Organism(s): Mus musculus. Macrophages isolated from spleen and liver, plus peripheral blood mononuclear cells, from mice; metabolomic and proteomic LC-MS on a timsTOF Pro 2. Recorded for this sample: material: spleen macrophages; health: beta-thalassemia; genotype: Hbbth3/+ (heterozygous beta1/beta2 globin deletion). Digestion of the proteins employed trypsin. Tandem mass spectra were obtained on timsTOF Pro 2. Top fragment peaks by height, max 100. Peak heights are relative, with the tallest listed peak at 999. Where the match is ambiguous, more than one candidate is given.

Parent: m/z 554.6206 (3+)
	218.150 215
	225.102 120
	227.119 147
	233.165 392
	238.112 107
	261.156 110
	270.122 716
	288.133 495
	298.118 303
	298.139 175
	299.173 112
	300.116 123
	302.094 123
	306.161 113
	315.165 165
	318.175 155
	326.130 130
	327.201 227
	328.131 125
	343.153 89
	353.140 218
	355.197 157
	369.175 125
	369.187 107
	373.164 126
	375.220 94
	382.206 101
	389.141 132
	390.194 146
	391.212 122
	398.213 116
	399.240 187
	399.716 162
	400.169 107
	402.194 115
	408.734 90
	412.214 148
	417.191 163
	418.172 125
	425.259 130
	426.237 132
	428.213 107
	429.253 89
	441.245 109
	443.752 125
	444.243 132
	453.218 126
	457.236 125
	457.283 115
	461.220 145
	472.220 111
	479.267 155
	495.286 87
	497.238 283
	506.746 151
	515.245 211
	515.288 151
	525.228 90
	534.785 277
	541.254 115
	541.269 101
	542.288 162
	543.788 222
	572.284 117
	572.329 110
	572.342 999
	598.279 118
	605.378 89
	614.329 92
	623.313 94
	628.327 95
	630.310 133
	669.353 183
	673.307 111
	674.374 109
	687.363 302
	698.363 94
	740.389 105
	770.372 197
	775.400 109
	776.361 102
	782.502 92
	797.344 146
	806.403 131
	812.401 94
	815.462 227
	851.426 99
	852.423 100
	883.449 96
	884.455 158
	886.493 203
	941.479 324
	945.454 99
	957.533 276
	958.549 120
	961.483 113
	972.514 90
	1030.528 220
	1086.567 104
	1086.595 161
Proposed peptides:
  EWFLEAAKDPSAVAK - firm
Elemental formula: C77H116N18O23 | Mass error: -3.7 ppm | Explained intensity: 32% | Observed mass: 1660.840 Da
Fragment annotation: 218.150 y2, 572.342 y6, 687.363 y7, 815.462 y8, 886.493 y9, 443.752 y9++, 957.533 y10, 479.267 y10++, 1086.567 y11, 543.788 y11++, 776.361 b6, 457.283 y5-H2O, 669.353 y7-H2O, 399.716 y8-NH3++, 534.785 y11-H2O++, 298.118 b2-H2O, 288.133 a2, 300.116 int DPS, 315.165 int AKD, 355.197 int PSAV, 412.214 int AKDP, 428.213 int KDPS